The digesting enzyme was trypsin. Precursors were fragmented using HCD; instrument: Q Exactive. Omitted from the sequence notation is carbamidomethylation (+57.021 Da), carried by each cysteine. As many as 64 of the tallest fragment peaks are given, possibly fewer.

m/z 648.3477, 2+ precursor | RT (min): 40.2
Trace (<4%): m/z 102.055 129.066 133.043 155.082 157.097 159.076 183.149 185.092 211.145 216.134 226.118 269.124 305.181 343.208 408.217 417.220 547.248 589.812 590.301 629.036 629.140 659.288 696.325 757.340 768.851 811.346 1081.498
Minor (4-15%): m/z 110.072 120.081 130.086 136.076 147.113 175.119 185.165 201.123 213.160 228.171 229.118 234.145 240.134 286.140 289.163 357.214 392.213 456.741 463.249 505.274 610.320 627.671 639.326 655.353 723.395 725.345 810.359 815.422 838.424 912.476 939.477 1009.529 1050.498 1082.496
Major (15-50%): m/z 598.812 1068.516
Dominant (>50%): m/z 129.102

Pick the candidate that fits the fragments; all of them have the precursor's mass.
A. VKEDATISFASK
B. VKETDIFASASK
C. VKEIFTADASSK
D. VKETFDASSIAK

It is B, VKETDIFASASK. Counting the matched b and y ions gives 8 for A, 14 for B, 8 for C and 7 for D.

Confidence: firm
Ions assigned:
y1: 147.11
y2: 234.15
y3: 305.18
y4: 392.21
y5: 463.25
y6: 610.32
y7: 723.40
y8: 838.42
y9: 939.48
y10: 1068.52
y11²⁺: 598.81
b2: 228.17
b3: 357.21
b7²⁺: 417.22
y1-H2O: 129.10
y1-NH3: 130.09
y2-H2O: 216.13
y10-H2O: 1050.50
y11-H2O²⁺: 589.81
y11-NH3²⁺: 590.30
b2-NH3: 211.15
b7-H2O: 815.42
b7-H2O²⁺: 408.22
Imm-E: 102.06
Imm-F: 120.08